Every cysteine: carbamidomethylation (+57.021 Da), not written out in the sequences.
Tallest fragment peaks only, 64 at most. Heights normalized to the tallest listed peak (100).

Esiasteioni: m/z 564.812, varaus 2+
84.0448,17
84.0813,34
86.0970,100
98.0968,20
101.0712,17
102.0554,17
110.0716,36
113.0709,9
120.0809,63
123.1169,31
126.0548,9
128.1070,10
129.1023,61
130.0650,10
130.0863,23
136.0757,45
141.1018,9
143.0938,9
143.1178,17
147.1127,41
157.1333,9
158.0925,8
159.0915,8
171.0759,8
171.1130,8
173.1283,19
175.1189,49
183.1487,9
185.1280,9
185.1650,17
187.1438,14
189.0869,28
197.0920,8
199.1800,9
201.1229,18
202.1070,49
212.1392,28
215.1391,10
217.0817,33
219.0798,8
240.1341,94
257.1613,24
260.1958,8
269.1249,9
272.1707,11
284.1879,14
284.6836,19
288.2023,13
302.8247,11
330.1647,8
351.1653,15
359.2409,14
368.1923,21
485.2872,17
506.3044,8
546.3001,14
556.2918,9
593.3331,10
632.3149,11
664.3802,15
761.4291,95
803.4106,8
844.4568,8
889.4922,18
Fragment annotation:
imm Q-NH3	84.0448
imm L/I	86.0970
a1	98.0968
imm Q	101.0712
imm F	120.0809
int(AI-CO)	157.1333
y1-NH3	158.0925
y1	175.1189
int(AI)	185.1280
a2	212.1392
b2	240.1341
y2	288.2023
b3-NH3	351.1653
y3	359.2409
b3	368.1923
y4	506.3044
precursor-NH3++	556.2918
y5	593.3331
y6	664.3802
y7	761.4291
y8	889.4922
Top hit: [+26.0157]-VNQPASFAIR (prob. 0.80)

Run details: This sample is of Mus musculus origin. Sample details: strain: C57BL/6; material: jejunum enterocytes. Protease for the digest: trypsin. The technique used to fragment the peptides was HCD.